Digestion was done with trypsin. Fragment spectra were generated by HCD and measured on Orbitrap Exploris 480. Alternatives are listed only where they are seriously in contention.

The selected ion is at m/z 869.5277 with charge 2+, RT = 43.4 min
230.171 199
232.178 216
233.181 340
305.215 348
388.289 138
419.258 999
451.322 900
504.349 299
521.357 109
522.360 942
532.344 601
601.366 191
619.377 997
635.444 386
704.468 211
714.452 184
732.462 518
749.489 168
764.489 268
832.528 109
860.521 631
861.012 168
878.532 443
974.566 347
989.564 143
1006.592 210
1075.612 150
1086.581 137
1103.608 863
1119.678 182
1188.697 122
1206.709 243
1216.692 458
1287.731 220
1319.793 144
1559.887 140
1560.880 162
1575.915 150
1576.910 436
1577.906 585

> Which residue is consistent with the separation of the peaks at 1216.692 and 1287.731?
The difference is 71.039, which corresponds to alanine (A), residue mass 71.037.

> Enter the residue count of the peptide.
Peptide length = 10 residues.

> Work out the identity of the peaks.
419.258: b1
619.377: b3
522.360: y2
451.322: y1
1103.608: b7
860.521: b5
532.344: b2
732.462: b4
1216.692: b8
878.532: y5
635.444: y3
305.215: tag ion
974.566: b6
504.349: a2
764.489: y4
1206.709: y8
1287.731: b9
704.468: a4
1006.592: y6
601.366: b3-H2O
714.452: b4-H2O
1119.678: y7
861.012: precursor-NH3^2+
1075.612: a7
1319.793: y9
989.564: y6-NH3
1086.581: b7-NH3
1188.697: y8-H2O
832.528: a5

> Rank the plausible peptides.
#1 [+304.2071]-NLSLQNEIAK[+304.2071]: 99%

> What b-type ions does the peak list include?
b1, b2, b3, b4, b5, b6, b7, b8 and b9.

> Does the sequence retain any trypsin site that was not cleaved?
None were missed.

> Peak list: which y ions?
y1, y2, y3, y4, y5, y6, y7, y8 and y9.